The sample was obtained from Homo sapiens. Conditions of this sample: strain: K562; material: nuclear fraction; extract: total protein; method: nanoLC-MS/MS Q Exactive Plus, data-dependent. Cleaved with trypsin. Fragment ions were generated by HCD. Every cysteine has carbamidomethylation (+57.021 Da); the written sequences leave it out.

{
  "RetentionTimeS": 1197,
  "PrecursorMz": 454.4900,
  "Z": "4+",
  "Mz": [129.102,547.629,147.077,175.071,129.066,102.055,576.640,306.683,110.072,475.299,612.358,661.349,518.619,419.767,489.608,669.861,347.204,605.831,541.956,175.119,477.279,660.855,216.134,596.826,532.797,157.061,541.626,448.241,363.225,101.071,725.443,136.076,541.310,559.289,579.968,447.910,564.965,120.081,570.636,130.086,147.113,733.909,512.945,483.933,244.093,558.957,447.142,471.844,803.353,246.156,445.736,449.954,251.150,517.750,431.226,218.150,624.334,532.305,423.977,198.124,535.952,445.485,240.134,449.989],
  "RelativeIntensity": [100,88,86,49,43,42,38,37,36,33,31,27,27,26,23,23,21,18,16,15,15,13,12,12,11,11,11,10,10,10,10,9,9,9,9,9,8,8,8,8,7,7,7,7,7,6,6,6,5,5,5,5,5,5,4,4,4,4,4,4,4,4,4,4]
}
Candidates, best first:
1. SSSSKQEQDLLHKTAR, 0.99
Theoretical neutral mass: 1813.9282 Da; Precursor mass error: +1.5 ppm; Share of listed intensity explained: 70%; Bond coverage: 15 of 15; Protein's organism: Homo sapiens; Precursor neutral mass: 1813.931 Da; Residues whose order the peaks leave open: none
Fragment matches:
101.071: Q immonium
102.055: E immonium
110.072: H immonium
147.077: a2
157.061: b2-H2O
175.071: b2
175.119: y1
198.124: int. SK-H2O
216.134: int. SK
244.093: b3-H2O
246.156: y2
251.150: int. LH
306.683: y5++
347.204: y3
363.225: y6++
419.767: y7++
431.226: int. SSKQ
449.989: precursor-H2O++++
475.299: y4
477.279: y8++
489.608: y12+++
518.619: y13+++
532.305: y9-H2O++
532.797: y9-NH3++
541.310: y9++
547.629: y14+++
576.640: y15+++
596.826: y10-H2O++
605.831: y10++
612.358: y5
660.855: y11-H2O++
661.349: y11-NH3++
669.861: y11++
725.443: y6
733.909: y12++